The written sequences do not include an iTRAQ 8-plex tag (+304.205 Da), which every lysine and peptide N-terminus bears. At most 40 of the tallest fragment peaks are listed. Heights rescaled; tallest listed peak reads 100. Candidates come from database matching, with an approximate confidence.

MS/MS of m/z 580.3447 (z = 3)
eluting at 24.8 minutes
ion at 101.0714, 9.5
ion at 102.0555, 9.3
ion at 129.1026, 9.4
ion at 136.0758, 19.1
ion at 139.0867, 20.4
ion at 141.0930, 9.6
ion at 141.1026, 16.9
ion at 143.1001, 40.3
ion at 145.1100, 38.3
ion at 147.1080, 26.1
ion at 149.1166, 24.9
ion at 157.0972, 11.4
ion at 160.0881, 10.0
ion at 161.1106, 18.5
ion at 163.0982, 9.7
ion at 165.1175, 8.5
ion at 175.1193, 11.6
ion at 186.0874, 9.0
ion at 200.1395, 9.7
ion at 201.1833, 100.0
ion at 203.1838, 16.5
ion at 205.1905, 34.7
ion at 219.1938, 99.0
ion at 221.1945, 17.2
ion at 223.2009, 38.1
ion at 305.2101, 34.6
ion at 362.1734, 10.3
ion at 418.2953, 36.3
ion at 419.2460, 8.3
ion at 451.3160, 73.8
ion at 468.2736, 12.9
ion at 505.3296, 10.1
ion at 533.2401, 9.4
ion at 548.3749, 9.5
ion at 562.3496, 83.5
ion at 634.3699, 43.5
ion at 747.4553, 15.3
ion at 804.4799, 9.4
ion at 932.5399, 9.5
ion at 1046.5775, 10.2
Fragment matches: 451.3160 is y1; 468.2736 is y5 2+; 418.2953 is b1; 505.3296 is b2; 634.3699 is b3; 747.4553 is b4; 804.4799 is b5; 932.5399 is b6; 1046.5775 is b7; 562.3496 is y2-H2O; 101.0714 is imm(Q); 102.0555 is imm(E); 305.2101 is tag ion
Shortlist:
1. LSEIGQNIEK: 99%
Mods: only the fixed ones
Chemical formula: C62[13C]14H131N19[15N]2O24
Calculated mass: 1738.0086 Da
Mass error: +2.1 ppm
Explained intensity: 36%
Cleavages seen: 8 of 9
Precursor neutral mass: 1738.012 Da
Residues the ladder does not order: I8-E9

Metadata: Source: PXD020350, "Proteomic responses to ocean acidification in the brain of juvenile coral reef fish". Sample from Acanthochromis polyacanthus. Recorded for this sample: material: whole brain; time: juvenile, 5 weeks old; extract: protein, tryptic peptides, SCX fractionated; mixed channels: control and elevated CO2 (short-term, long-term, inter-generational) for sensitive and tolerant parental phenotypes. Digestion of the proteins employed trypsin. The instrument in this experiment was Q Exactive HF.